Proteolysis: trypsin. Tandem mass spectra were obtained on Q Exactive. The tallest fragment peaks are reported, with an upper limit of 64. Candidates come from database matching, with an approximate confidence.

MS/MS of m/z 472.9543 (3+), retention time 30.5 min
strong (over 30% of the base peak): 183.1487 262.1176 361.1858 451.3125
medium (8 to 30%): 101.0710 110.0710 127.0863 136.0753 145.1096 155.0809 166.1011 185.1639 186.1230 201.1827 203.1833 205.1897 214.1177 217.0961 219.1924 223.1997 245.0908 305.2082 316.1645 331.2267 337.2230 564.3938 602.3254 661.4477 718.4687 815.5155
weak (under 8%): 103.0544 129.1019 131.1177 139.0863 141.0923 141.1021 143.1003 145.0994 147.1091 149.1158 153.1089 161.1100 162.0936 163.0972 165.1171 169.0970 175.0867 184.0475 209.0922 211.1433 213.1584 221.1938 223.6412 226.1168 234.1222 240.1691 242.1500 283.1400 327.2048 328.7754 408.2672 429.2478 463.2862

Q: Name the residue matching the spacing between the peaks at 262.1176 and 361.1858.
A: That is a gap of 99.0682, so it matches valine (V) (residue mass 99.0684).

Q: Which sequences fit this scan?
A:
- FNVIQPGPIK(itraq8) [99%]

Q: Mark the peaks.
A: 101.07 is imm. Q, 127.09 is int(PG-CO), 155.08 is int(PG), 183.15 is int(PI-CO), 185.16 is int(VI-CO), 186.12 is int(NV-CO), 211.14 is int(PI), 213.16 is int(VI), 214.12 is int(NV), 226.12 is int(QP), 234.12 is a2, 245.09 is b2-NH3, 262.12 is b2, 305.21 is cleaved tag, 331.23 is y3 2+, 361.19 is b3, 408.27 is y5 2+, 451.31 is y1, 564.39 is y2, 602.33 is b5, 661.45 is y3, 718.47 is y4, 815.52 is y5